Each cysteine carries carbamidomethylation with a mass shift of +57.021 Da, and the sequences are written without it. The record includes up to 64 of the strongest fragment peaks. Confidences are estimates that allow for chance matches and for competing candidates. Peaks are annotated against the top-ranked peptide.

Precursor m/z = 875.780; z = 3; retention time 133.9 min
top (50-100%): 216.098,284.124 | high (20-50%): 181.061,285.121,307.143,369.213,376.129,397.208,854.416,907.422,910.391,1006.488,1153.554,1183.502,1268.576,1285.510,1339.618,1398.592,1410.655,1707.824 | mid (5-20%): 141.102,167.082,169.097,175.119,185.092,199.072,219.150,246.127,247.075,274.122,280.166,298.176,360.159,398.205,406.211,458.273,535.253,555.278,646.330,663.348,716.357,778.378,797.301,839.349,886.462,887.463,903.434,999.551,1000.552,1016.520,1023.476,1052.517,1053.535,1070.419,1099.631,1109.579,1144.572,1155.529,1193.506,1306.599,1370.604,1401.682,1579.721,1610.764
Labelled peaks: 175.12 = y1; 646.33 = y5; 903.43 = y7; 1016.52 = y8; 1144.57 = y9; 1109.58 = b10; 1401.68 = y11-H2O
Sequence: GIVQNLHSM(+15.99)LPFQQLQEWGVER (90%)
Elemental formula: C117H181N33O34S; Calculated mass: 2624.3169 Da; Matched intensity: 6%; Backbone bonds with an ion: 6 of 21; Protein: Sedoheptulokinase (Shpk, A6HGI8); Taxon: Rattus norvegicus; Measured neutral mass: 2624.318 Da; Stretches of unproven order: G1-L10, P11-Q13, Q16-E17, W18-E21

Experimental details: organism=Rattus norvegicus. Conditions of this sample: strain: Sprague-Dawley; material: liver; treatment: disulfiram; dose: 100 mg/kg body weight; medium: standard diet; time: 12 weeks. The proteins underwent trypsin digestion. Measured on Q Exactive (HCD).